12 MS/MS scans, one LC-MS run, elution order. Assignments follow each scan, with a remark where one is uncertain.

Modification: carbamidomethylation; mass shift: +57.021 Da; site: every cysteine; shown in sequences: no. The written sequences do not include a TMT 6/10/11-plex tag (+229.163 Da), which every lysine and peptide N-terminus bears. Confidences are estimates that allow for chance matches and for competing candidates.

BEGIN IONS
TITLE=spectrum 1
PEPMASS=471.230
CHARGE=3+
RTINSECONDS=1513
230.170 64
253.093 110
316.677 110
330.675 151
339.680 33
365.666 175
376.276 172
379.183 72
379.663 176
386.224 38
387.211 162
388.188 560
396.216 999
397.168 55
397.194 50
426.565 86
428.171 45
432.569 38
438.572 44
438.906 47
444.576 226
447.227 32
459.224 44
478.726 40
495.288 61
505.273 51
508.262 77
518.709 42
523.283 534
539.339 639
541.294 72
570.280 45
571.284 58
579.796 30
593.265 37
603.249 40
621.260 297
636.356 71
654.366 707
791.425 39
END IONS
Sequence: S[Phospho]SHHDYK
Estimated confidence: almost certain
Other contenders: none
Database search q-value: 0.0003
Precursor neutral mass: 1410.668 Da
Identified fragments:
230.170	cleaved tag
253.093	internal HD
330.675	b4-H3PO4^2
376.276	y1
379.663	b4^2
386.224	b2-H3PO4
387.211	y4-H2O^2
388.188	b5-H3PO4^2
396.216	y4^2
397.168	b1
428.171	b5-H2O^2
438.572	precursor-H3PO4^3
438.906	precursor-H3PO4^3+i
508.262	y6^2
518.709	b6^2
523.283	b3-H3PO4
539.339	y2
593.265	a3
603.249	b3-H2O
621.260	b3
636.356	y3-H2O
654.366	y3
791.425	y4

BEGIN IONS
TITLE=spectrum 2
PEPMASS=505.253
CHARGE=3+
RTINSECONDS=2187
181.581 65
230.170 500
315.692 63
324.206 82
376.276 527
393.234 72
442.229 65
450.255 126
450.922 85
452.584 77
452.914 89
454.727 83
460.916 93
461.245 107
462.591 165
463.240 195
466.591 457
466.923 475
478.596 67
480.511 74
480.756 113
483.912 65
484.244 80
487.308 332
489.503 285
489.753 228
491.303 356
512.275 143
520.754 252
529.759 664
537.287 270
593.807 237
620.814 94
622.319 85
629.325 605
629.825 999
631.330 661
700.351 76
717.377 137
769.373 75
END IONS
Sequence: YGSYS[Phospho]RDK
Estimated confidence: almost certain
Other contenders: none
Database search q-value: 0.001
Precursor neutral mass: 1512.737 Da
Identified fragments:
230.170	cleaved tag
315.692	y3-NH3^2
324.206	y3^2
376.276	y1
393.234	b1
450.255	b2
463.240	b6-H3PO4^2
491.303	y2
512.275	y7-H3PO4^2
520.754	b7-H3PO4^2
537.287	b3
700.351	b4
769.373	b5-H3PO4

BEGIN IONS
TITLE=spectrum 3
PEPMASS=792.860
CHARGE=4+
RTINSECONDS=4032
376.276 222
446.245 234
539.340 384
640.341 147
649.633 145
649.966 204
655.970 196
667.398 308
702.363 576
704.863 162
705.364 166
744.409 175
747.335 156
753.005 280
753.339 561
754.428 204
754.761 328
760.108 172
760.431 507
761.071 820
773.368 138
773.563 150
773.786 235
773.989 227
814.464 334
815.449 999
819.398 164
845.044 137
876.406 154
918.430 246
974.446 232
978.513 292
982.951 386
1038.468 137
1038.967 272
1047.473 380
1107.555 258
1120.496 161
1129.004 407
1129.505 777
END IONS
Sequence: TNAQGIYEES[Phospho]ENDEGRDHFQYK
Estimated confidence: highly likely
Other contenders: T[Phospho]NAQGIYEESENDEGRDHFQYK [less likely]
The doubt is over which residue is modified.
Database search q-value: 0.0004
Precursor neutral mass: 3167.411 Da
Identified fragments (first sequence):
376.276	y1
539.340	y2
640.341	y8^2
667.398	y3
704.863	y9^2
705.364	y9^2+i
814.464	b6
819.398	y11^2
918.430	y13-H3PO4^2
982.951	y14-H3PO4^2
1047.473	y15-H3PO4^2
1129.004	b18-H3PO4^2
1129.505	b18-H3PO4^2+i

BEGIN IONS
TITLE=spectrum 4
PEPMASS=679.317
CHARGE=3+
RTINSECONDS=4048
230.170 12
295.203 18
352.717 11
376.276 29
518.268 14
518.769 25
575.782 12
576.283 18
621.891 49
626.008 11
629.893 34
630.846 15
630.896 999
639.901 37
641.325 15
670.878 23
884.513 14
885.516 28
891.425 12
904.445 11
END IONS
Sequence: NLFS[Phospho]DDESDDGRK
Estimated confidence: highly likely
Other contenders: none
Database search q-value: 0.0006
Precursor neutral mass: 2034.929 Da
Identified fragments:
230.170	cleaved tag
295.203	y3^2
352.717	y4^2
376.276	y1
518.268	y7^2
575.782	y8^2

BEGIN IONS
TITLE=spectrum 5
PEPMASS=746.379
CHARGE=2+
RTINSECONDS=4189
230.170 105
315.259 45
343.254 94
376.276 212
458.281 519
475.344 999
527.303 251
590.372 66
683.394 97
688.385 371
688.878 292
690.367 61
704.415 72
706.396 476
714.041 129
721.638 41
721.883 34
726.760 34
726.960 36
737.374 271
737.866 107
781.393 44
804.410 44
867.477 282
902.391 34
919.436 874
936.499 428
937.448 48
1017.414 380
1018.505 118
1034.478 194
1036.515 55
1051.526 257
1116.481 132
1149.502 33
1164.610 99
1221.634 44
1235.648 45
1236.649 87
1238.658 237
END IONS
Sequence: IDS[Phospho]YNDVK
Estimated confidence: almost certain
Other contenders: none
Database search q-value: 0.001
Precursor neutral mass: 1490.743 Da
Identified fragments:
230.170	cleaved tag
315.259	a1
343.254	b1
376.276	y1
458.281	b2
475.344	y2
527.303	b3-H3PO4
590.372	y3
690.367	b4-H3PO4
704.415	y4
737.374	precursor-H2O^2
737.866	precursor-NH3^2
804.410	b5-H3PO4
867.477	y5
902.391	b5
919.436	b6-H3PO4
936.499	y6-H3PO4
1017.414	b6
1018.505	b7-H3PO4
1034.478	y6
1051.526	y7-H3PO4
1116.481	b7
1149.502	y7

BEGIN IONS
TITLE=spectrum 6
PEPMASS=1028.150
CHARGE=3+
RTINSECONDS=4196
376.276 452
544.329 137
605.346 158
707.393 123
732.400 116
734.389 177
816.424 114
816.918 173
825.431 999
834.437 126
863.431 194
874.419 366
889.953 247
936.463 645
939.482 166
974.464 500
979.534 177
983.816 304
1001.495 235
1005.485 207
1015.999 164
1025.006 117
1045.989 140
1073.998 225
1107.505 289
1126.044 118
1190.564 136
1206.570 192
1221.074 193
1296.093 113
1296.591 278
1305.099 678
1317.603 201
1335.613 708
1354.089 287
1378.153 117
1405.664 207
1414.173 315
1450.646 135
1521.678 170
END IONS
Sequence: SNIYNDS[Phospho]TKADEVDEEENDK
Estimated confidence: more likely than not
Other contenders: SNIYNDST[Phospho]KADEVDEEENDK [less likely]
The doubt is over which residue is modified.
Precursor neutral mass: 3081.428 Da
Identified fragments (first sequence):
376.276	y1
544.329	b3
605.346	y3
707.393	b4
732.400	b9-H3PO4^2
734.389	y4
825.431	b11-H3PO4^2
863.431	y5
874.419	b11^2
889.953	b12-H3PO4^2
936.463	b6
939.482	b13-H3PO4^2
974.464	y6-H2O
1005.485	b7-H3PO4
1025.006	y14-H3PO4^2
1045.989	b14^2
1073.998	y14^2
1107.505	y7
1126.044	b16-H3PO4^2
1190.564	b17-H3PO4^2
1206.570	y8
1221.074	y17-H3PO4^2
1305.099	b19-H3PO4^2
1317.603	y9-H2O
1335.613	y9
1354.089	b19^2
1450.646	y10
1521.678	y11

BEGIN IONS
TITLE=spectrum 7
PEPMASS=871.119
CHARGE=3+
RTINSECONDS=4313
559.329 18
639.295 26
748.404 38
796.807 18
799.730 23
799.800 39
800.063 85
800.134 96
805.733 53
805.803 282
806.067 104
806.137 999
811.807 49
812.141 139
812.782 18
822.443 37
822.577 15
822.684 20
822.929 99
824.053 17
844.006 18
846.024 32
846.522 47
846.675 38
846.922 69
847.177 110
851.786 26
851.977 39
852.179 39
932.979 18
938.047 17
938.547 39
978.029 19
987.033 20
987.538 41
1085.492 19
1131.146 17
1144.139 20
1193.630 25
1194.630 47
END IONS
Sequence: T[Phospho]LDS[Phospho]DKLKDEENK
Estimated confidence: highly likely
Other contenders: none
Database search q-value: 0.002
Precursor neutral mass: 2610.335 Da
Identified fragments:
639.295	b3
748.404	y4
846.024	y8^2
846.522	y8^2+i
938.047	y10-H3PO4^2
978.029	y10-H2O^2
987.033	y10^2
987.538	y10^2+i

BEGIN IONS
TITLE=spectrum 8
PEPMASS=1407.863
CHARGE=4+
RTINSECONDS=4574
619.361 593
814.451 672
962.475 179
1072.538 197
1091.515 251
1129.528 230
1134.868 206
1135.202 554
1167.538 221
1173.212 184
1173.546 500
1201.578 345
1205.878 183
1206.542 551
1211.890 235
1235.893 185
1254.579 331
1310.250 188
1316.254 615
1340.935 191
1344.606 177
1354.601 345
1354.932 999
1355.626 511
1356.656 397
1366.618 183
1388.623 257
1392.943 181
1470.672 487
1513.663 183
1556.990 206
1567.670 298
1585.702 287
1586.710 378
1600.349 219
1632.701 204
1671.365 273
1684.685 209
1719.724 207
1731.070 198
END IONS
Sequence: ILENDEEEAT[Phospho]DDNEEKNEEEKNDDNEEEEEYENNDNEK
Estimated confidence: highly likely
Other contenders: none
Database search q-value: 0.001
Precursor neutral mass: 5627.423 Da
Identified fragments:
619.361	y3
814.451	b5
962.475	y6
1072.538	b7
1091.515	y7
1167.538	b23^3
1201.578	b8
1205.878	b24^3
1254.579	y8
1470.672	b11-H3PO4
1585.702	b12-H3PO4
1586.710	b12-H3PO4+i

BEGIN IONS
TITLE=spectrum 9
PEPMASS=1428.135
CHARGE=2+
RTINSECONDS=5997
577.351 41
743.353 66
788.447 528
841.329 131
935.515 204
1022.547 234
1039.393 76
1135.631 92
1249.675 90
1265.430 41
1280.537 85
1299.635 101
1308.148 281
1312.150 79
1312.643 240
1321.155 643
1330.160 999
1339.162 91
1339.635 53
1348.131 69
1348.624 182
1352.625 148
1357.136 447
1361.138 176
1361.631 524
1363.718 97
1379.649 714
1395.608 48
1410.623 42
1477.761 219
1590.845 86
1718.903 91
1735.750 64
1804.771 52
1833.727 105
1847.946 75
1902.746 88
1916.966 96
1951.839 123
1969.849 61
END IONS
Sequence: NTS[Phospho]NDS[Phospho]EQINNNLSFPNSNK
Estimated confidence: more likely than not
Other contenders: NT[Phospho]SNDS[Phospho]EQINNNLSFPNSNK [less likely]
The doubt is over which residue is modified.
Precursor neutral mass: 2854.255 Da
Identified fragments (first sequence):
577.351	y3
743.353	b5-H3PO4
788.447	y5
841.329	b5
935.515	y6
1022.547	y7
1039.393	b7-H3PO4
1135.631	y8
1249.675	y9
1265.430	b8
1280.537	b9-H3PO4
1363.718	y10
1477.761	y11
1590.845	y12
1718.903	y13
1735.750	b13-H3PO4
1833.727	b13
1847.946	y14
1902.746	b14-H2O
1916.966	y15-H3PO4
1969.849	b15-H3PO4

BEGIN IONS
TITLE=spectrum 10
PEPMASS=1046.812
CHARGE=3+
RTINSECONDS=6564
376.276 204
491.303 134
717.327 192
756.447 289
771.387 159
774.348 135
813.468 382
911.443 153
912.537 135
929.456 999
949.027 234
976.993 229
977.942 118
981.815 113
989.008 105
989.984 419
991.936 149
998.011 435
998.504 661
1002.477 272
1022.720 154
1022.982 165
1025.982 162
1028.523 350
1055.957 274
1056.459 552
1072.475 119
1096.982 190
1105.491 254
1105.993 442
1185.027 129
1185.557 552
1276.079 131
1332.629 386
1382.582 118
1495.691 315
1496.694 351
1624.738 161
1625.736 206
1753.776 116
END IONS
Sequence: ENDEGPSNIFYEENNEVGTS[Phospho]LDK
Estimated confidence: almost certain
Other contenders: none
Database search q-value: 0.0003
Precursor neutral mass: 3137.414 Da
Identified fragments:
376.276	y1
491.303	y2
717.327	b4
771.387	y4
774.348	b5
911.443	y6-H2O
929.456	y6
1028.523	y7
1072.475	b8
1185.557	b9
1276.079	y20^2
1332.629	b10
1495.691	b11
1496.694	y11-H2O
1624.738	b12
1625.736	y12-H2O
1753.776	b13

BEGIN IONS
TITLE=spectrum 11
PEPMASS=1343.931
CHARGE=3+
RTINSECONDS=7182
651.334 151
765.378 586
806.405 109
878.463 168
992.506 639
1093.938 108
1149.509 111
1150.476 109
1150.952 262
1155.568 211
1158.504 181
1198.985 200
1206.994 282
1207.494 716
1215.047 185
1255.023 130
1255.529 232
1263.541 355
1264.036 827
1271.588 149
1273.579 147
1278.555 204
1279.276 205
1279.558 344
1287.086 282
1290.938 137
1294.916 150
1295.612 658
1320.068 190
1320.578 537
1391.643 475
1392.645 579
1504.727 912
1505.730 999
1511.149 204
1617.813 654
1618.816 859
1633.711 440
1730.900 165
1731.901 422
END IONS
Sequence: NNNSFNNDEIIILDSDTDDNNS[Phospho]TYNINCDK
Estimated confidence: less likely
Other contenders: NNNSFNNDEIIILDS[Phospho]DTDDNNSTYNINCDK [less likely]; NNNSFNNDEIIILDSDTDDNNST[Phospho]YNINCDK [less likely]; NNNSFNNDEIIILDSDT[Phospho]DDNNSTYNINCDK [less likely]
The doubt is over which residue is modified.
Precursor neutral mass: 4028.771 Da
Identified fragments (first sequence):
651.334	y3
765.378	y4
806.405	b5
878.463	y5
992.506	y6
1149.509	b8
1155.568	y7
1206.994	y18^2
1207.494	y18^2+i
1255.023	y19-NH3^2
1255.529	y19-NH3^2+i
1263.541	y19^2
1264.036	y19^2+i
1278.555	b9
1320.068	y20^2
1320.578	y20^2+i
1391.643	b10
1392.645	b10+i
1504.727	b11
1505.730	b11+i
1617.813	b12
1618.816	b12+i
1730.900	b13

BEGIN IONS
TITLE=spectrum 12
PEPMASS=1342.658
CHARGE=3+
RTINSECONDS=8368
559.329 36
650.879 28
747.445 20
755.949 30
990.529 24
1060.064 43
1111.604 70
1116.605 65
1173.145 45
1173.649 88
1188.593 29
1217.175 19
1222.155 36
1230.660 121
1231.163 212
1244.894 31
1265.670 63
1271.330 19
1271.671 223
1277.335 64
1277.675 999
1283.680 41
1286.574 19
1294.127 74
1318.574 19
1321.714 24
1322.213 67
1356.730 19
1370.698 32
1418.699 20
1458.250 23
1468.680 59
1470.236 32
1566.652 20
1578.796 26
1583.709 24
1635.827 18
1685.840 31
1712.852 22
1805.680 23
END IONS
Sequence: TIDITNLSGTKEEEEIIDS[Phospho]LS[Phospho]ENEIEEK
Estimated confidence: highly likely
Other contenders: none
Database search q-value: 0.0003
Precursor neutral mass: 4024.952 Da
Identified fragments:
559.329	b3
747.445	y4
990.529	y6
1060.064	b15^2
1116.605	b16^2
1173.145	b17^2
1173.649	b17^2+i
1188.593	y8-H3PO4
1222.155	b18-NH3^2
1230.660	b18^2
1231.163	b18^2+i
1286.574	y8
1321.714	b20-H3PO4^2
1322.213	b20-H3PO4^2+i
1370.698	b20^2
1468.680	y10-H3PO4
1566.652	y10
1583.709	y11-H3PO4

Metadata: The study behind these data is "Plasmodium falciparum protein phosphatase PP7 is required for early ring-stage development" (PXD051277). This one is from Plasmodium falciparum 3D7. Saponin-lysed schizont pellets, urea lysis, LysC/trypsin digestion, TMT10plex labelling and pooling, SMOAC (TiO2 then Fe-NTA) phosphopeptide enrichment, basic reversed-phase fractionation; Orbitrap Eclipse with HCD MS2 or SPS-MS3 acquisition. Sample details: strain: 3D7 DiCre PP7-HA:loxP; material: schizonts (saponin-lysed parasite pellet); medium: RPMI 1640 with Albumax II in human erythrocytes; extract: SMOAC phosphopeptide enrichment, basic reversed-phase fractionation; tmt channels: vehicle (DMSO) vs rapamycin-induced PP7 disruption, 5 each; fraction: fraction 4. Digestion was done with trypsin. Mass spectrometer Orbitrap Eclipse, fragmentation CID.